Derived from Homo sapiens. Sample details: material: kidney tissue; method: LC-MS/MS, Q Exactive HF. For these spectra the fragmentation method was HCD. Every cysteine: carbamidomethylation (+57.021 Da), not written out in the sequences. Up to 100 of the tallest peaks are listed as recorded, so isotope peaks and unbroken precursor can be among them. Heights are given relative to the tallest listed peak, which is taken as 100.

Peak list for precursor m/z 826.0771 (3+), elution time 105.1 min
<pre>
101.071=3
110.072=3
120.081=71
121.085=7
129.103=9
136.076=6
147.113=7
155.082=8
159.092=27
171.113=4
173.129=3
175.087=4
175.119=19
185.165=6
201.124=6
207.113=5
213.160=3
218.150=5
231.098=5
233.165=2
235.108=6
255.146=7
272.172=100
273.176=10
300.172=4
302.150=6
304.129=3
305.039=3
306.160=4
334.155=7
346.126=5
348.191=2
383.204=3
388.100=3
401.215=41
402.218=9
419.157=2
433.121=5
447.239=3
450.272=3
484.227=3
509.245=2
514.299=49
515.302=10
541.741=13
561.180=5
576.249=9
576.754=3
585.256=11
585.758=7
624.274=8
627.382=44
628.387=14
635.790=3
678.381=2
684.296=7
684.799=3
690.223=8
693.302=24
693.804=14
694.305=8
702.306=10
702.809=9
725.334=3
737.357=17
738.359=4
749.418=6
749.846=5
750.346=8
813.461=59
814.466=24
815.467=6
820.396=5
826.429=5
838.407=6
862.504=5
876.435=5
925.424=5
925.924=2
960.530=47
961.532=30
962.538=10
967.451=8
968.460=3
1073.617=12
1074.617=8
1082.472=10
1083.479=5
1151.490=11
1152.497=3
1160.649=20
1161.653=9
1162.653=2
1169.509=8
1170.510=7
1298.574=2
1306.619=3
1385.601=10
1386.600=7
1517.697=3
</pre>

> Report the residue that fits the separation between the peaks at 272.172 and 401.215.
Difference 129.043, in line with glutamate (E) (residue mass 129.043).

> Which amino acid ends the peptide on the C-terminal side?
The residue is arginine (R).

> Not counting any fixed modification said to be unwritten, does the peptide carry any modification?
None.

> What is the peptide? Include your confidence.
VGSHQDITEDSFSLFWLLEPR [99%]

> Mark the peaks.
- 175.119: y1
- 272.172: y2
- 401.215: y3
- 514.299: y4
- 627.382: y5
- 813.461: y6
- 960.530: y7
- 1073.617: y8
- 1160.649: y9
- 509.245: b5
- 624.274: b6
- 737.357: b7
- 838.407: b8
- 967.451: b9
- 484.227: b9 2+
- 1082.472: b10
- 541.741: b10 2+
- 1169.509: b11
- 585.256: b11 2+
- 702.306: b13 2+
- 925.424: b16 2+
- 255.146: y2-NH3
- 383.204: y3-H2O
- 304.129: b6-NH3 2+
- 1151.490: b11-H2O
- 576.249: b11-H2O 2+
- 1298.574: b12-H2O
- 1385.601: b13-H2O
- 693.302: b13-H2O 2+
- 749.846: b14-H2O 2+
- 129.103: a2
- 820.396: prec-NH3 3+
- 173.129: internal SL-CO
- 201.124: internal SL
- 207.113: internal SF-CO
- 231.098: internal TE
- 235.108: internal SF
- 300.172: internal WL
- 306.160: internal FW-CO
- 334.155: internal FW
- 346.126: internal TED
- 348.191: internal FSL
- 447.239: internal LFW
- 101.071: Q immonium
- 110.072: H immonium
- 120.081: F immonium
- 159.092: W immonium
- 121.085: F immonium M+1
- 273.176: y2 M+1
- 402.218: y3 M+1
- 515.302: y4 M+1
- 576.754: b11-H2O 2+ M+1
- 585.758: b11 2+ M+1
- 628.387: y5 M+1
- 693.804: b13-H2O 2+ M+1
- 694.305: b13-H2O 2+ M+2
- 702.809: b13 2+ M+1
- 738.359: b7 M+1
- 750.346: b14-H2O 2+ M+1
- 814.466: y6 M+1
- 815.467: y6 M+2
- 925.924: b16 2+ M+1
- 961.532: y7 M+1
- 962.538: y7 M+2
- 968.460: b9 M+1
- 1074.617: y8 M+1
- 1083.479: b10 M+1
- 1152.497: b11-H2O M+1
- 1161.653: y9 M+1
- 1162.653: y9 M+2
- 1170.510: b11 M+1
- 1386.600: b13-H2O M+1